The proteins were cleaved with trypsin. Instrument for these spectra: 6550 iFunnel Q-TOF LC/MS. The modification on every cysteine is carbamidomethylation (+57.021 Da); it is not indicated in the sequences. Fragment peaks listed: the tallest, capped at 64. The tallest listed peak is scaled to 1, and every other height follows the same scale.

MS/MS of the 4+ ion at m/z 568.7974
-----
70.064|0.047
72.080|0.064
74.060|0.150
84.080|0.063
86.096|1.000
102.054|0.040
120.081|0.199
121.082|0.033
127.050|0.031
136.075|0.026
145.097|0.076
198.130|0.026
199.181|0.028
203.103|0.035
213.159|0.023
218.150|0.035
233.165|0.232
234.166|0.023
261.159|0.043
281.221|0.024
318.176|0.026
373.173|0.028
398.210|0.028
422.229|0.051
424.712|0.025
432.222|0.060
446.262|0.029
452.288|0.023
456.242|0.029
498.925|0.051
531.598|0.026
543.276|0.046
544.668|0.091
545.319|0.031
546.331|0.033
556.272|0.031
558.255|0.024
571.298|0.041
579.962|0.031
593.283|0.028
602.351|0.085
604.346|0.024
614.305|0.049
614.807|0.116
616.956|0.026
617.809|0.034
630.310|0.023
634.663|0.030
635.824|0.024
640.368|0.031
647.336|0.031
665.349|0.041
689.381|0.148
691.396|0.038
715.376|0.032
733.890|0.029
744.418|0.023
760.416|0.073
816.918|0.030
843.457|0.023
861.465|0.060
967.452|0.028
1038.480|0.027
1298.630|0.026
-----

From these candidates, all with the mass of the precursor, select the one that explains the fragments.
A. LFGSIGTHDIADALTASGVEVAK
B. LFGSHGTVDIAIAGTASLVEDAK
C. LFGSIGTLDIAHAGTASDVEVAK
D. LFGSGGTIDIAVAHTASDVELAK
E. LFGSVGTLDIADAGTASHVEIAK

The answer is A, LFGSIGTHDIADALTASGVEVAK. Per candidate, the matched b and y ions number 12 for A, 4 for B, 6 for C, 5 for D and 5 for E.

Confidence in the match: 99%
Assigned peaks: 74.060 is y1^2+ | 218.150 is y2 | 446.262 is y4 | 545.319 is y5 | 602.351 is y6 | 689.381 is y7 | 760.416 is y8 | 861.465 is y9 | 261.159 is b2 | 318.176 is b3 | 614.305 is b12^2+ | 1298.630 is b13 | 843.457 is y9-H2O | 422.229 is y9-H2O^2+ | 398.210 is b8-H2O^2+ | 233.165 is a2 | 373.173 is internal-SGVE | 72.080 is imm(V) | 84.080 is imm(K-NH3) | 86.096 is imm(L/I) | 102.054 is imm(E) | 120.081 is imm(F) | 234.166 is a2 isotope